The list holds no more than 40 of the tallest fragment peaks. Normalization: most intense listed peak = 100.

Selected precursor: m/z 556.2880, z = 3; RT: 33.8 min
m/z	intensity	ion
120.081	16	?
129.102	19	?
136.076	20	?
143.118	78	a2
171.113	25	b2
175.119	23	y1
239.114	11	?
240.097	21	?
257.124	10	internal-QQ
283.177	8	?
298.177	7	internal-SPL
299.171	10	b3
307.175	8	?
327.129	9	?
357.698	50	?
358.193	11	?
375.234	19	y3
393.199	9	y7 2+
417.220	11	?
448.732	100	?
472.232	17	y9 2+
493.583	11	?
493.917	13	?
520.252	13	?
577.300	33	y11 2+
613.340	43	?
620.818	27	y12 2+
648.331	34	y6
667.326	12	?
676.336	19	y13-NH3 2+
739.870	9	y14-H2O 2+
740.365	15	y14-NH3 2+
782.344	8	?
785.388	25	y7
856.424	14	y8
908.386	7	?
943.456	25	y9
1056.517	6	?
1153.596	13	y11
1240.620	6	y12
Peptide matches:
- AVQQSPLSAHSADSIR	99%
PTMs: none
Mass error: -0.8 ppm
Backbone bonds with an ion: 10 of 15
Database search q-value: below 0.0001
From protein: Paraneoplastic antigen-like protein 5 (Pnma5, Q5DTT8)
Location: 274-289
Protein's organism: Mus musculus
Measured neutral mass: 1665.842 Da
Further peaks fit a co-eluting peptide: RAEYFDGSEPVQNR [z=3] - 417.220: y3, 520.252: b4, 613.340: y5, 782.344: b6

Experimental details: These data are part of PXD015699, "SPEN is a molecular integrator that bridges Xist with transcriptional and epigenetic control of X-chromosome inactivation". The sample comes from Mus musculus. The study asks how the Xist-binding protein SPEN mediates gene silencing during X-chromosome loss of activity in mouse embryos and embryonic stem cells. Proteomics after GFP-trap pull-down from nuclear extracts was used to identify protein partners of SPEN's SPOC domain. Experimental condition: material: nuclear extract; extract: GFP-trap immunoprecipitate. The peptides result from digestion with trypsin. Fragmentation was carried out by HCD, with Q Exactive HF-X as the instrument.